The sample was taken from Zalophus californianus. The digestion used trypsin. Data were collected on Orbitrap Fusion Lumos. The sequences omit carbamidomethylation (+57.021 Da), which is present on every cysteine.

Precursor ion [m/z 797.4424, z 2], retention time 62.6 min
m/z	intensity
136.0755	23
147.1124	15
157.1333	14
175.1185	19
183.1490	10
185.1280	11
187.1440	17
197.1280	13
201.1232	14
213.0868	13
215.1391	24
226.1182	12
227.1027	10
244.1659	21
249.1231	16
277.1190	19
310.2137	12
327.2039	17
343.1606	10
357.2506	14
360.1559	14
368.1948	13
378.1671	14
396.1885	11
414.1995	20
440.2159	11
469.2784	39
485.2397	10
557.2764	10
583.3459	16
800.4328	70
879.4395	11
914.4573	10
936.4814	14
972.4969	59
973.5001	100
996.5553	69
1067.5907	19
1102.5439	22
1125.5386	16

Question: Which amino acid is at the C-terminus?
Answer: Lysine (K)

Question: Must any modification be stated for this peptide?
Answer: None.

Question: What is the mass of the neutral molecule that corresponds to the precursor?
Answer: A neutral mass of 1592.870 Da follows from (m/z − 1.00728) × 2.

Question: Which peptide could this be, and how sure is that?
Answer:
1. ALGGDLAPVPSFPQPK 0.90

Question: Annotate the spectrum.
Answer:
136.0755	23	?
147.1124	15	y1
157.1333	14	a2
175.1185	19	?
183.1490	10	?
185.1280	11	b2
187.1440	17	?
197.1280	13	?
201.1232	14	?
213.0868	13	?
215.1391	24	?
226.1182	12	?
227.1027	10	?
244.1659	21	y2
249.1231	16	?
277.1190	19	?
310.2137	12	?
327.2039	17	?
343.1606	10	int(LGGD)
357.2506	14	?
360.1559	14	?
368.1948	13	?
378.1671	14	?
396.1885	11	b5-H2O
414.1995	20	b5
440.2159	11	?
469.2784	39	y4
485.2397	10	?
557.2764	10	int(PSFPQ)
583.3459	16	?
800.4328	70	y7
879.4395	11	?
914.4573	10	?
936.4814	14	?
972.4969	59	?
973.5001	100	?
996.5553	69	y9
1067.5907	19	y10
1102.5439	22	?
1125.5386	16	?

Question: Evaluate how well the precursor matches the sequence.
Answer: We calculate m/z 797.4354, so the error is +8.8 ppm.

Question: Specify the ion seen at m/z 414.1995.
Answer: Peak m/z 414.1995 -> b5: the first 5 residues (ALGGD), charge 1+.

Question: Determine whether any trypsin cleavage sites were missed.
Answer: Missed cleavages: none.

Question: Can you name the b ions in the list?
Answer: b2 and b5.